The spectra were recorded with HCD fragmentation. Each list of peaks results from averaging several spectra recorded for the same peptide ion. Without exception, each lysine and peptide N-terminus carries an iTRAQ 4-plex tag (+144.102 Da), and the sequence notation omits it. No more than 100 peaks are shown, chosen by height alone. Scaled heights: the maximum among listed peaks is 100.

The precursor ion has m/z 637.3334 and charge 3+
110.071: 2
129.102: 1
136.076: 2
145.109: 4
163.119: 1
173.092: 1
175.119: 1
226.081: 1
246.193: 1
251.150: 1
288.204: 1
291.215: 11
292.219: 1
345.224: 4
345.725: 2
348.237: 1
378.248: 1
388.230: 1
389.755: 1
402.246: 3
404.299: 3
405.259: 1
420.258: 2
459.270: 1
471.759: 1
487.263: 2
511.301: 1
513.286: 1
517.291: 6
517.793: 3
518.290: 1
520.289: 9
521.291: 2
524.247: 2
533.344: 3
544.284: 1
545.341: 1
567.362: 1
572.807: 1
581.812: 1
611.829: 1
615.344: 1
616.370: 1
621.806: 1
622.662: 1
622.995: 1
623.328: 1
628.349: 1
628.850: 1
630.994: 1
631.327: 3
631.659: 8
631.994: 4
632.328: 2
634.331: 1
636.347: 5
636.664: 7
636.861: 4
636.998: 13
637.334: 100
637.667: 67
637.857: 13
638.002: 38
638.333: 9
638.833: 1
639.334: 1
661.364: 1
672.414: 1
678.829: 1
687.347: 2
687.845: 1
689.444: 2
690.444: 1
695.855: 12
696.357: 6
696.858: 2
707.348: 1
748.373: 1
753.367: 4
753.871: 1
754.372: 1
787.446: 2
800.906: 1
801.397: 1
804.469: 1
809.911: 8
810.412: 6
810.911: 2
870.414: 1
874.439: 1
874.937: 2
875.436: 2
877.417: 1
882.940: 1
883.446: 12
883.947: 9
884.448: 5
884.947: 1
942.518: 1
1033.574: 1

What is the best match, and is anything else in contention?
FLDNNETQDRLEK (almost certain, 99%)

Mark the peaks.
{"291.215": "y1", "420.258": "y2", "533.344": "y3", "689.444": "y4", "345.224": "y4 2+", "804.469": "y5", "1033.574": "y7", "517.291": "y7 2+", "581.812": "y8 2+", "695.855": "y10 2+", "753.367": "y11 2+", "809.911": "y12 2+", "405.259": "b2", "520.289": "b3", "634.331": "b4", "748.373": "b5", "877.417": "b6", "402.246": "y2-H2O", "672.414": "y4-NH3", "787.446": "y5-NH3", "572.807": "y8-H2O 2+", "687.347": "y10-NH3 2+", "800.906": "y12-H2O 2+", "631.327": "precursor-H2O 3+", "631.659": "precursor-NH3 3+", "637.334": "precursor 3+", "145.109": "intact tag", "292.219": "y1 isotope", "345.725": "y4 2+ isotope", "517.793": "y7 2+ isotope", "518.290": "y7 2+ 2nd isotope", "521.291": "b3 isotope", "631.994": "precursor-NH3 3+ isotope", "632.328": "precursor-NH3 3+ 2nd isotope", "637.667": "precursor 3+ isotope", "638.002": "precursor 3+ 2nd isotope", "638.333": "precursor 3+ 3rd isotope", "687.845": "y10-NH3 2+ isotope", "690.444": "y4 isotope", "696.357": "y10 2+ isotope", "696.858": "y10 2+ 2nd isotope", "753.871": "y11 2+ isotope", "754.372": "y11 2+ 2nd isotope", "801.397": "y12-H2O 2+ isotope", "810.412": "y12 2+ isotope", "810.911": "y12 2+ 2nd isotope"}

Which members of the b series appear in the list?
b2, b3, b4, b5 and b6.

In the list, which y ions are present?
y1, y2, y3, y4, y5, y7, y8, y10, y11 and y12.

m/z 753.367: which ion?
Peak m/z 753.367 -> y11 2+: the last 11 residues (DNNETQDRLEK), charge 2+.